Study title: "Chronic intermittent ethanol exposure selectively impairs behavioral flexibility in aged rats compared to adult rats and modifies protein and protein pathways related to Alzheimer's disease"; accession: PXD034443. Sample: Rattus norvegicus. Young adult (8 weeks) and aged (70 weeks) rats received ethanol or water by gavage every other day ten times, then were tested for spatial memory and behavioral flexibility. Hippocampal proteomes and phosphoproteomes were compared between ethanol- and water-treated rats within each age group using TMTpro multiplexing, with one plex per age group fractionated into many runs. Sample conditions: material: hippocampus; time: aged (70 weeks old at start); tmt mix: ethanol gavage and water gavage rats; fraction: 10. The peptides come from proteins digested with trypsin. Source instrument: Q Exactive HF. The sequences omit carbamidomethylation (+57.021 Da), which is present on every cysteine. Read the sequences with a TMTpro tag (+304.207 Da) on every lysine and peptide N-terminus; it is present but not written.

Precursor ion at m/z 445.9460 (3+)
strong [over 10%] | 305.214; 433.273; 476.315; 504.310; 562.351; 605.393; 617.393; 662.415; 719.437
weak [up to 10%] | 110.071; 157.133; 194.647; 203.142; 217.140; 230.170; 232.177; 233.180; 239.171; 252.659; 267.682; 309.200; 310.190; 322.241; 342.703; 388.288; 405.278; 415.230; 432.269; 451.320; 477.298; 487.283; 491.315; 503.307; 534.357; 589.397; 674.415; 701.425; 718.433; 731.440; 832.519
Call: GAAIGPGGK
How sure: medium, 70%
Could also be: GAAGIPGGK (very low, 5%)
Annotation (best match): 504.310: b3 | 433.273: b2 | 719.437: y5 | 662.415: y4 | 476.315: a3 | 617.393: b4 | 305.214: intact tag | 451.320: y1 | 674.415: b5 | 405.278: a2 | 589.397: a4 | 832.519: y6 | 491.315: y2-NH3